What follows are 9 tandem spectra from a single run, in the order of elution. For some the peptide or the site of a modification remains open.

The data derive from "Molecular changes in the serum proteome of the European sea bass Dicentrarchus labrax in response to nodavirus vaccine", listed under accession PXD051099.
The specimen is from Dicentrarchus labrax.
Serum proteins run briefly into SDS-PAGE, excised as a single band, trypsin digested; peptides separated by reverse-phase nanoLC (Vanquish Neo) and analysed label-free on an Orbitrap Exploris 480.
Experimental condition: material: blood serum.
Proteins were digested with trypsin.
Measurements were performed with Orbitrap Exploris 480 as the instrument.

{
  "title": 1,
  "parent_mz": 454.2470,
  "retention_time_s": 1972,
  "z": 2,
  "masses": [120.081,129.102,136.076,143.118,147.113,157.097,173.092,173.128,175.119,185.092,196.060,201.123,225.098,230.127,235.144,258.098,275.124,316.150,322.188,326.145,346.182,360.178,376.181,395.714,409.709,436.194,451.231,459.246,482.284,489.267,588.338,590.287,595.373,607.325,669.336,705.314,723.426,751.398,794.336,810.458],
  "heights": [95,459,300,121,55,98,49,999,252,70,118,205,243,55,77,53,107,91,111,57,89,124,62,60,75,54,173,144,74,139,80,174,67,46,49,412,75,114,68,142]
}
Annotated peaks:
m/z 129.102: a2
m/z 136.076: Imm-Y
m/z 147.113: y1
m/z 157.097: b2
m/z 376.181: y3
m/z 489.267: y4
m/z 588.338: y5
m/z 751.398: y6
Proposed sequence: GVYVLNN[Deamidated]K (confidence 0.60); GVYVLN[Deamidated]NK (confidence 0.25)
Observed mass: 906.479 Da

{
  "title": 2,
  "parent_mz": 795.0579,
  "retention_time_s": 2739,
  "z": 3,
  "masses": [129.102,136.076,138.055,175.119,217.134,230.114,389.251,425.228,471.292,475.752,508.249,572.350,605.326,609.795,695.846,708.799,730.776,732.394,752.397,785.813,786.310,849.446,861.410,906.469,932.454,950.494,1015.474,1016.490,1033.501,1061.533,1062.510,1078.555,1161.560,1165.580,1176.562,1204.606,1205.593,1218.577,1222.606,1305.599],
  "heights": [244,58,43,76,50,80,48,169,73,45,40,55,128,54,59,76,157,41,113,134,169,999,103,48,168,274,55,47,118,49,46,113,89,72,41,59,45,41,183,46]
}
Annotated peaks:
m/z 175.119: y1
m/z 230.114: int. TQ
m/z 389.251: y3
m/z 425.228: y7(2+)
m/z 471.292: b5
m/z 475.752: y8(2+)
m/z 508.249: b10-H2O(2+)
m/z 605.326: y5
m/z 609.795: b12(2+)
m/z 752.397: y6
m/z 849.446: y7
m/z 861.410: b8
m/z 932.454: b9
m/z 950.494: y8
m/z 1033.501: b10
m/z 1061.533: y9-NH3
m/z 1078.555: y9
m/z 1161.560: b11
m/z 1165.580: y10
m/z 1204.606: y11-H2O
m/z 1205.593: y11-NH3
m/z 1218.577: b12
m/z 1222.606: y11
m/z 1305.599: b13
Proposed sequence: KVGSVTC[Carbamidomethyl]EATQGSQTPFSETLR (confidence 0.75)
Observed mass: 2382.152 Da

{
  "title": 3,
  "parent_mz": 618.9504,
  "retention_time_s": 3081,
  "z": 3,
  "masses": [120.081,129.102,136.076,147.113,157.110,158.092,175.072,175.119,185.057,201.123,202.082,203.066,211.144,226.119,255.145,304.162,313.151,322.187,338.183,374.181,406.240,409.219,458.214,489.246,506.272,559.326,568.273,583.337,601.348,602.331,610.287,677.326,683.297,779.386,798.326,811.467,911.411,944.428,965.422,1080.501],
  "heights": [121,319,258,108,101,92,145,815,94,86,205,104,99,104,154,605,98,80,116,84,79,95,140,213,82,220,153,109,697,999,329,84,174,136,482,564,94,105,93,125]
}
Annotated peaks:
m/z 136.076: Imm-Y
m/z 157.110: y1-H2O
m/z 158.092: y1-NH3
m/z 175.072: a2
m/z 175.119: y1
m/z 185.057: b2-H2O
m/z 203.066: b2
m/z 338.183: y2
m/z 568.273: y4
m/z 683.297: y5
m/z 798.326: y6
m/z 911.411: y7
m/z 944.428: b9
Proposed sequence: DSAN[Deamidated]KALDQLDDTEYR (confidence 0.50); DSANKALDQ[Deamidated]LDDTEYR (confidence 0.40)
Observed mass: 1853.829 Da

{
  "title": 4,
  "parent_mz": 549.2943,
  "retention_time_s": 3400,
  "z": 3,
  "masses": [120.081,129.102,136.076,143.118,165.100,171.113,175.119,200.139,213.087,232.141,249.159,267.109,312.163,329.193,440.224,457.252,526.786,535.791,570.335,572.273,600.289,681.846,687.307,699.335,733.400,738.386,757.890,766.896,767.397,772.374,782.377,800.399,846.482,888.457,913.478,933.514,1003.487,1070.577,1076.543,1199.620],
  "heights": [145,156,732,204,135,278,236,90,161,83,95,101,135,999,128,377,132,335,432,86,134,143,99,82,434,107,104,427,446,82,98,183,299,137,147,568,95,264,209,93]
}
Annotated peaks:
m/z 136.076: Imm-Y
m/z 143.118: a2
m/z 165.100: y3(2+)
m/z 171.113: b2
m/z 175.119: y1
m/z 232.141: y2
m/z 267.109: int. EH
m/z 312.163: y3-NH3
m/z 329.193: y3
m/z 440.224: y4-NH3
m/z 457.252: y4
m/z 526.786: y9-H2O(2+)
m/z 535.791: y9(2+)
m/z 570.335: y5
m/z 681.846: y11(2+)
m/z 733.400: y6
m/z 738.386: y12(2+)
m/z 757.890: y13-H2O(2+)
m/z 766.896: y13(2+)
m/z 767.397: y13(2+) iso1
m/z 782.377: b7-H2O
m/z 800.399: b7
m/z 846.482: y7
m/z 913.478: b8
m/z 933.514: y8
m/z 1070.577: y9
m/z 1076.543: b9
m/z 1199.620: y10
Proposed sequence: LGLYEHSLYLQPGR (confidence 0.75)
Observed mass: 1644.861 Da

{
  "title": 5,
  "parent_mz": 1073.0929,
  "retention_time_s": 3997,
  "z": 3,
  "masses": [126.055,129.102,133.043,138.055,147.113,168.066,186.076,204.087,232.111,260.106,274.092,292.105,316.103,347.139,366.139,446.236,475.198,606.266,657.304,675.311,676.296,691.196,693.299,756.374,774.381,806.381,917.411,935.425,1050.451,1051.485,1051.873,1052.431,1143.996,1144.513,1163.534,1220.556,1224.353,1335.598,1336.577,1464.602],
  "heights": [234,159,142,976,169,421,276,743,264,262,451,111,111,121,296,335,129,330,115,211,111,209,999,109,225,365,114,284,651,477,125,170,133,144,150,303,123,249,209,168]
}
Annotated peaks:
m/z 129.102: y1-H2O
m/z 133.043: a1
m/z 147.113: y1
m/z 232.111: a2
m/z 260.106: b2
m/z 347.139: b3
m/z 446.236: y4
m/z 475.198: b4
m/z 606.266: y5
m/z 657.304: b6-H2O
m/z 675.311: b6
m/z 693.299: y6
m/z 756.374: b7-H2O
m/z 774.381: b7
m/z 806.381: y7
m/z 917.411: y8-H2O
m/z 935.425: y8
m/z 1050.451: y9
m/z 1163.534: y10
m/z 1220.556: y11
Proposed sequence: C[Carbamidomethyl]VSQSLVC[Carbamidomethyl]N[Deamidated]GDQDC[Carbamidomethyl]EEDGLDELSC[Carbamidomethyl]GNQK (confidence 0.85)
Observed mass: 3216.257 Da
Order not fixed by the main ion series: C1-V2, S5-L6, C8-D17, G25-Q27

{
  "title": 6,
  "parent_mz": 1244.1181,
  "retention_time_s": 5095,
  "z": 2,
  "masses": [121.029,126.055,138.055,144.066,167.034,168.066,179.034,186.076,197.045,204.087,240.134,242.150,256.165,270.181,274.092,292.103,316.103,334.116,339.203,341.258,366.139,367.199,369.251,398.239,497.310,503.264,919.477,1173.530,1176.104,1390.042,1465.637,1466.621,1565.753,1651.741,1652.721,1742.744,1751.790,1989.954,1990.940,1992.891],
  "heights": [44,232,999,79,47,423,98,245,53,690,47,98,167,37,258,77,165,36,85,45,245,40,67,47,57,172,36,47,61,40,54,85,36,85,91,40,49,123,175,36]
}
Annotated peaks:
m/z 256.165: b3
m/z 341.258: a4
m/z 369.251: b4
m/z 497.310: b5
m/z 503.264: y4
m/z 1173.530: y9
m/z 1465.637: y11
m/z 1651.741: y13
m/z 1989.954: y17
Proposed sequence: VGVLQPAAVSVYEYYDQTPC[Carbamidomethyl]VK selected as M+1 (confidence 0.90)
Observed mass: 2486.222 Da (M+1 peak)
Order not fixed by the main ion series: V1-V3, P6-V9, S10-V11, Y12-E13, Y14-T18, P19-K22

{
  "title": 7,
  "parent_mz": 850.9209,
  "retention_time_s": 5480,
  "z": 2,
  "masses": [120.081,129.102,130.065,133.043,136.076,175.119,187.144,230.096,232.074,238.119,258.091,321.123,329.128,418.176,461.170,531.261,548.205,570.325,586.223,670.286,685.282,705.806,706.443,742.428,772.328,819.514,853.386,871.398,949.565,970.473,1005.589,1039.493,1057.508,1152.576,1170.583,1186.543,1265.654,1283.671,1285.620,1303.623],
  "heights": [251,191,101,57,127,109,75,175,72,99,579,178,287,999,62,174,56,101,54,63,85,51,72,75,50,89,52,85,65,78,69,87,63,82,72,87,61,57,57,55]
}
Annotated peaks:
m/z 133.043: Imm-C(cam)
m/z 230.096: int. PC[Carbamidomethyl]-CO
m/z 232.074: int. C[Carbamidomethyl]A
m/z 258.091: int. PC[Carbamidomethyl]
m/z 321.123: y3
m/z 329.128: b3
m/z 418.176: y4
m/z 531.261: y5
m/z 586.223: b5
m/z 772.328: b7
m/z 853.386: b8-H2O
m/z 871.398: b8
m/z 970.473: b9
m/z 1039.493: b10-H2O
m/z 1057.508: b10
m/z 1152.576: b11-H2O
m/z 1170.583: b11
m/z 1265.654: b12-H2O
m/z 1283.671: b12
Proposed sequence: C[Pyro-carbamidomethyl]KGEQVSVVSILPC[Carbamidomethyl]AA (confidence 0.70)
Observed mass: 1699.827 Da

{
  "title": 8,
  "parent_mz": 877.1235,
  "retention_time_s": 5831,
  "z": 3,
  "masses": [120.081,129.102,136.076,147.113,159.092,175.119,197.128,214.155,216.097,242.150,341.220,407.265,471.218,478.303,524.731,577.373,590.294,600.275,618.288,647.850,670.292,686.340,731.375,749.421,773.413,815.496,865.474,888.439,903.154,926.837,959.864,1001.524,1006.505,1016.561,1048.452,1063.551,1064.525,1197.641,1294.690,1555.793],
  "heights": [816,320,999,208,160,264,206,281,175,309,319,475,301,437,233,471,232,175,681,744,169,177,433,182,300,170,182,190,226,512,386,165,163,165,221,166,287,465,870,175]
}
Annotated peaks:
m/z 120.081: Imm-F
m/z 136.076: Imm-Y
m/z 159.092: Imm-W
m/z 175.119: y1
m/z 197.128: int. PV
m/z 214.155: a2
m/z 242.150: b2
m/z 341.220: b3
m/z 407.265: int. PPVL
m/z 647.850: y11(2+)
m/z 773.413: b7
m/z 888.439: y7
m/z 1001.524: y8
m/z 1006.505: y17-NH3(2+)
m/z 1063.551: y18(2+)
m/z 1197.641: y10
m/z 1294.690: y11
m/z 1555.793: y13
Proposed sequence: QLVYPTAW[Oxidation]VNFPPVLDSVQFHR (confidence 0.35)
Observed mass: 2628.349 Da

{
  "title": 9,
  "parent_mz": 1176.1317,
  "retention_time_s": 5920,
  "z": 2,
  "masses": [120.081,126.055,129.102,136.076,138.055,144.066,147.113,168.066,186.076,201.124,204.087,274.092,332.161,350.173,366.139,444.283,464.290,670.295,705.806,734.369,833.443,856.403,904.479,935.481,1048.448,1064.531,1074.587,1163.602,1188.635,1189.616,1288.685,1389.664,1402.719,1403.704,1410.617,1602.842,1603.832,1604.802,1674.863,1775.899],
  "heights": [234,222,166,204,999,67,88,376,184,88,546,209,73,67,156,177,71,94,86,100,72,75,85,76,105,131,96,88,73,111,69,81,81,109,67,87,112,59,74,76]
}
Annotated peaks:
m/z 129.102: y1-H2O
m/z 136.076: Imm-Y
m/z 147.113: y1
m/z 332.161: b3-H2O
m/z 350.173: b3
m/z 734.369: y7
m/z 833.443: y8
m/z 904.479: y9
m/z 1074.587: y11
m/z 1189.616: y12
m/z 1288.685: y13
m/z 1403.704: y14
m/z 1603.832: y16
m/z 1674.863: y17
m/z 1775.899: y18
Proposed sequence: VYSLLTASLDVN[Deamidated]GLAVNSDATVK (confidence 0.85); VYSLLTASLDVNGLAVNSDATVK selected as M+1 (confidence 0.05)
Observed mass: 2350.249 Da
Order not fixed by the main ion series: V1-S3, S8-L9, G13-L14, N17-V22